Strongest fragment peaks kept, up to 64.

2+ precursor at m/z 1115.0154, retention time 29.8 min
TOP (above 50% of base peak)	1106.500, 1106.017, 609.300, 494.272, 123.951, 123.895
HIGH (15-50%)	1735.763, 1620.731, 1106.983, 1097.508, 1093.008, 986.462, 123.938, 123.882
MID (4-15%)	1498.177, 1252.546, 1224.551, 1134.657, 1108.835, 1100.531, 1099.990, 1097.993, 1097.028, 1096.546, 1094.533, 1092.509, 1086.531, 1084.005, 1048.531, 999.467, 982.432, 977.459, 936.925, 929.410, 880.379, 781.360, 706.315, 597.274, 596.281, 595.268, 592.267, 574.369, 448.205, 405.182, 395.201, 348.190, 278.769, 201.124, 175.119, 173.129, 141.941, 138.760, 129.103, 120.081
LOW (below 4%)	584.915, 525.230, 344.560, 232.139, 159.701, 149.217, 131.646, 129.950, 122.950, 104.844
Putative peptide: unidentified
Observed mass: 2228.016 Da

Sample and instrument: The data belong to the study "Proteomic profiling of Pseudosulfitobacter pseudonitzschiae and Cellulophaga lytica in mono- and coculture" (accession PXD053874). The study covers Cellulophaga lytica and Pseudosulfitobacter pseudonitzschiae. Experimental condition: material: cells from agar colonies; medium: RMAR agar (1.2% agar). The proteins had been digested by trypsin. Acquisition details: instrument Orbitrap Exploris 480, fragmentation HCD.